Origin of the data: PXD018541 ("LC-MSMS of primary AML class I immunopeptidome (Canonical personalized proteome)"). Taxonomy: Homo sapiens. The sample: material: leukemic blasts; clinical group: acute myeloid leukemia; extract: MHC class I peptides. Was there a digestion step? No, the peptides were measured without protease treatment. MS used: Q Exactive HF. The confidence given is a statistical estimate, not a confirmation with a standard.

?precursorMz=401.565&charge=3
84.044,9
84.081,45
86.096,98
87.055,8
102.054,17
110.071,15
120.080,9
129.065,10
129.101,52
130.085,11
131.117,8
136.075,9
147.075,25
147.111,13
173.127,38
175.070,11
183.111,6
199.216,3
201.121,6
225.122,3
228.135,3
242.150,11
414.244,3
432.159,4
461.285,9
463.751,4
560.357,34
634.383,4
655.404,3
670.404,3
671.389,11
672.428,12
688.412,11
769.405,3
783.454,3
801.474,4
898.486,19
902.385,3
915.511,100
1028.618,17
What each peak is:
* 147.111 = y1+ +K
* 672.428 = y6+
* 801.474 = y7+ +E
* 915.511 = y8+ +N
* 1028.618 = y9+ +I
* 175.070 = b2+ +SS
* 129.101 = y1-H2O+
* 130.085 = y1-NH3+
* 201.121 = y2-NH3+
* 655.404 = y6-NH3+
* 783.454 = y7-H2O+
* 898.486 = y8-NH3+
* 147.075 = a2+
* 228.135 = int IN
* 84.044 = E-H2O immonium
* 84.081 = K-NH3 immonium
* 86.096 = L/I immonium
* 87.055 = N immonium
* 102.054 = E immonium
Leading candidate: SSINEARINAK (confidence 0.99)
PTMs: none
Formula: C49H87N17O18
Monoisotopic mass: 1201.6415 Da
Matched intensity: 69%
Bonds covered: 5 of 10
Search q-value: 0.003
From protein: Programmed cell death protein 4 (PDCD4, Q53EL6)
Residues: 48-58
Precursor neutral mass: 1201.673 Da
Stretches of unproven order: A6-A10